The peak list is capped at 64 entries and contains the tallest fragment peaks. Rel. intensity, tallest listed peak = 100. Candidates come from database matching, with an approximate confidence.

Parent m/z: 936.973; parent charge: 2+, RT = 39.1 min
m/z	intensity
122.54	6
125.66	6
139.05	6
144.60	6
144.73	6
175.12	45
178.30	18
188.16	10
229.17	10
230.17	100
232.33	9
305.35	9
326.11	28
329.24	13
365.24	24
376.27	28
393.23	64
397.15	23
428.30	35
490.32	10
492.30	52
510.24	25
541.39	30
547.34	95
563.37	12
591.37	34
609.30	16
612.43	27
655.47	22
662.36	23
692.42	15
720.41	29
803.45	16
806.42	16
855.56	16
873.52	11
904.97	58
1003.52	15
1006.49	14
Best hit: [+229.1629]-YVVEM[+15.9949]AEGSN[+0.9840]GNK[+229.1629]
Posterior probability: 0.99
Modified residues: a TMT 6/10/11-plex tag on the N-terminus, oxidation on M5, deamidation on N10 and a TMT 6/10/11-plex tag on K13
Elemental formula: C74[13C]8H131N17[15N]2O28S
Theoretical neutral mass: 1871.9341 Da
Explained intensity: 60%
Backbone bonds with an ion: 10 of 12
Observed mass: 1871.931 Da
Order not shown by the fragments: A6-E7, G8-S9
Fragment matches:
| m/z | ion |
|---|---|
| 376.27 | y_1+ |
| 490.32 | y_2+ |
| 547.34 | y_3+ |
| 662.36 | y_4+ |
| 806.42 | y_6+ |
| 1006.49 | y_8+ |
| 393.23 | b_1+ |
| 492.30 | b_2+ |
| 591.37 | b_3+ |
| 720.41 | b_4+ |
| 803.45 | b_5-CH4SO+ |
| 365.24 | a_1+ |
| 563.37 | a_3+ |
| 692.42 | a_4+ |
| 904.97 | parent-CH4SO++ |
| 230.17 | cleaved tag |

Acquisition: The study's record names Homo sapiens and Mus musculus. Experimental condition: method: TMT isobaric labelling, high pH reversed-phase fractionation, nanoLC-MS/MS DDA; fraction: fraction 10. Proteolysis was carried out with trypsin. Spectra were acquired by HCD fragmentation.